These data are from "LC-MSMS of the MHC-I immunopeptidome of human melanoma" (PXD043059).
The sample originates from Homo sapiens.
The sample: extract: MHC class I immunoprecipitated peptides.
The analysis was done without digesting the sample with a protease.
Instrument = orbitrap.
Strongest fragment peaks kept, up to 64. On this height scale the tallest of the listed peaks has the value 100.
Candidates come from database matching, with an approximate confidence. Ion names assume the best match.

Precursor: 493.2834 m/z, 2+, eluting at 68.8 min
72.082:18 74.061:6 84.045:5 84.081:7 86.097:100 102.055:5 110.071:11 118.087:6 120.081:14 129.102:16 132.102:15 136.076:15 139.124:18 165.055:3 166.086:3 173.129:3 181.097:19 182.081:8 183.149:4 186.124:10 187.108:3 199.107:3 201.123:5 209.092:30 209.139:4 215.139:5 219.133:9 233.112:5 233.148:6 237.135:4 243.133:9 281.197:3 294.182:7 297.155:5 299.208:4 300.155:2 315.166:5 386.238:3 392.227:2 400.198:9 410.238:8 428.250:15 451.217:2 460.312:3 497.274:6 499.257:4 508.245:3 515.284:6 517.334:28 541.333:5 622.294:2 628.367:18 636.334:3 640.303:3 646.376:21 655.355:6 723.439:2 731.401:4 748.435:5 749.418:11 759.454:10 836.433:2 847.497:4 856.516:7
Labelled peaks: {"immonium E-H2O": 84.045, "immonium K-NH3": 84.081, "immonium L/I": 86.097, "a1": 102.055, "y1": 132.102, "internal GK": 186.124, "a2": 199.107, "y2-H2O": 201.123, "b2-H2O": 209.092, "internal IE-CO": 215.139, "y2": 219.133, "internal IE": 243.133, "internal EGK-H2O": 297.155, "internal GKL": 299.208, "internal IEG": 300.155, "internal EGK": 315.166, "internal GKLS": 386.238, "internal IEGK": 428.250, "b4-H2O": 451.217, "y4": 460.312, "y5": 517.334, "y6-H2O": 628.367, "b6-H2O": 636.334, "y6": 646.376, "b7-H2O": 749.418, "y7": 759.454, "y8": 856.516}
Sequence: EPIEGKLSL - 0.99
Monoisotopic mass: 984.5492 Da; Error: +3.1 ppm; Explained intensity: 58%; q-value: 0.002; Protein's organism: Homo sapiens; Residues whose order the peaks leave open: K6-L7